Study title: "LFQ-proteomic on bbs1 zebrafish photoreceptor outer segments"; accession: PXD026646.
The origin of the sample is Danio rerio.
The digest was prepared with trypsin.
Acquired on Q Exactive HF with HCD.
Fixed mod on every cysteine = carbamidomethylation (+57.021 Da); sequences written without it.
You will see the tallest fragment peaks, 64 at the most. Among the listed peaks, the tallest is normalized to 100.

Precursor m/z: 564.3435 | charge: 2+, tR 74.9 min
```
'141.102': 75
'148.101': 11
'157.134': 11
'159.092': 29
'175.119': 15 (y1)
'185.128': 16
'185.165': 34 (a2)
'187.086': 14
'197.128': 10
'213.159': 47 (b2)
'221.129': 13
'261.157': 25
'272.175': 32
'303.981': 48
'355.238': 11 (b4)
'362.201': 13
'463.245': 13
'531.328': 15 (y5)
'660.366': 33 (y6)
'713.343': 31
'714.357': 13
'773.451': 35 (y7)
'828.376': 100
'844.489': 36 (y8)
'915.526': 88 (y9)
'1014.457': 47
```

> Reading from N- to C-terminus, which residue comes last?
R, arginine.

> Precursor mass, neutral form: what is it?
A neutral mass of 1126.672 Da follows from (m/z − 1.00728) × 2.

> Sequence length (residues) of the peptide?
It has 11 residues.

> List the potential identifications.
* VLAALELSGVR (prob. 99%)

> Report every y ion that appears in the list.
y1, y5, y6, y7, y8 and y9.

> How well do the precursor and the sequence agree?
The error is +1.3 ppm, given a calculated m/z of 564.3428.

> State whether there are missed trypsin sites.
There are none.

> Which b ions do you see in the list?
b2 and b4.